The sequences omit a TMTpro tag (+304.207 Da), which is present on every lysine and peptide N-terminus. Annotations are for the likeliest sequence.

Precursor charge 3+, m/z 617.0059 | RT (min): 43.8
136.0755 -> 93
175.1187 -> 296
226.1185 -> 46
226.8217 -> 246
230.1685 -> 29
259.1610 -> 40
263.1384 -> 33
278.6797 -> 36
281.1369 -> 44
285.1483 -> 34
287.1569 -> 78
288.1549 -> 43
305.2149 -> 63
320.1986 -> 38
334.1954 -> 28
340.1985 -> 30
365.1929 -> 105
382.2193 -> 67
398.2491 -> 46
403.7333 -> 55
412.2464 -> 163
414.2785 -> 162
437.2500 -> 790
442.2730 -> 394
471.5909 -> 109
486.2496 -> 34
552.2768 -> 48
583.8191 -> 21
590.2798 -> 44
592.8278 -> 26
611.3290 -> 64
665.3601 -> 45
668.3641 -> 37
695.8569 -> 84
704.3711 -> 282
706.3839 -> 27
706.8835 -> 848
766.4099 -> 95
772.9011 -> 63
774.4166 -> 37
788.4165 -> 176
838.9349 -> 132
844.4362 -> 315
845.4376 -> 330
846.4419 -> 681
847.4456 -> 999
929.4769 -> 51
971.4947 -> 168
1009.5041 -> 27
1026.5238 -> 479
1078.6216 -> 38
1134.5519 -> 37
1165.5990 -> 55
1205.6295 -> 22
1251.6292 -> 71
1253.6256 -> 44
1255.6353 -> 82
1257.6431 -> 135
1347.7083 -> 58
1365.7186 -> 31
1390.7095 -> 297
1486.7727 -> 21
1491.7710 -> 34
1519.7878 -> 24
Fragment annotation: 175.1187 (y(1)); 437.2500 (y(3)); 552.2768 (y(4)); 665.3601 (y(5)); 766.4099 (y(6)); 929.4769 (y(7)); 1026.5238 (y(8)); 704.3711 (y(11)++); 442.2730 (b(1)); 334.1954 (b(3)++); 412.2464 (b(4)++); 592.8278 (b(7)++); 706.8835 (b(9)++); 788.4165 (b(10)++); 1009.5041 (y(8)-NH3); 1165.5990 (y(9)-NH3); 1390.7095 (y(11)-NH3); 695.8569 (y(11)-NH3++); 403.7333 (b(4)-NH3++); 583.8191 (b(7)-H2O++); 414.2785 (a(1)); 611.3290 (precursor-NH3+++); 226.1185 (internal PQ); 263.1384 (internal YV); 382.2193 (internal PQR); 590.2798 (internal PYTLD); 136.0755 (immonium Y); 305.2149 (tag ion)
Top candidate: HPQRPYTLDYVR (0.99)
Elemental formula: C78[13C]7H130N22[15N]2O22
Monoisotopic mass: 1847.9967 Da
Precursor mass error: -0.5 ppm
Explained intensity: 53%
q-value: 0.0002
Precursor neutral mass: 1847.996 Da

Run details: Enzyme: trypsin. Data were collected on Orbitrap Fusion Lumos.